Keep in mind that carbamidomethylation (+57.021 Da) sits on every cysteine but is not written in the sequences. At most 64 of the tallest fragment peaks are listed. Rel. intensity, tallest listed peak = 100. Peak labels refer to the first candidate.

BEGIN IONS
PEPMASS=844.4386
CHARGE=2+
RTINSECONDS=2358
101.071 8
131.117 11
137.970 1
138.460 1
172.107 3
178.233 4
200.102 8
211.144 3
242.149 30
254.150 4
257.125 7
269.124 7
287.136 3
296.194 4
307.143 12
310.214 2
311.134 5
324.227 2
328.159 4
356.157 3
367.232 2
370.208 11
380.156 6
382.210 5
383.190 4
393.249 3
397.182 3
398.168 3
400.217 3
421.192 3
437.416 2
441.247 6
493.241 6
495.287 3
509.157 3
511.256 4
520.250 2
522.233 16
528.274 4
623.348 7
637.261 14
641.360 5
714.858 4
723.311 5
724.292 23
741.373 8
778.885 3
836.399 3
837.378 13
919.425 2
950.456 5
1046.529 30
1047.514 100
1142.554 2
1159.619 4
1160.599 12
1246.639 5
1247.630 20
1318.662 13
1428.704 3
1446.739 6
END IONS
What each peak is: y9 at 1047.514, b2 at 242.149, y6 at 724.292, y11 at 1247.630, y4 at 522.233, y5 at 637.261, y12 at 1318.662, y7 at 837.378, y10 at 1160.599, y2 at 307.143, b3 at 370.208, Imm-Q at 101.071, int(QA) at 200.102, int(QQ) at 257.125, b6-18 at 623.348, int(QAS-18) at 269.124, y13 at 1446.739, b4 at 441.247, y8 at 950.456, b6 at 641.360, b5-17 at 511.256, y13-18^2+ at 714.858, b5 at 528.274, int(QQA) at 328.159, y3 at 421.192, int(QA-28) at 172.107, y13-18 at 1428.704, int(QAS) at 287.136, int(QASL) at 400.217, y14-18^2+ at 778.885, int(LP) at 211.144, int(LPL) at 324.227
Assignment: LQQASLPLLSN[Deamidated]TNCK
Confidence: good, 95%
Mods: deamidation on N11
Formula: C71H122N20O25S
Calculated monoisotopic mass: 1686.8611 Da
Error: +0.9 ppm
Intensity explained: 73%
Cleavages seen: 12 of 14
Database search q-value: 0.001
Measured neutral mass: 1686.863 Da

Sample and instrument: Sample conditions: material: chymotrypsinogen protein. Digest: trypsin. The experiment used HCD for fragmentation.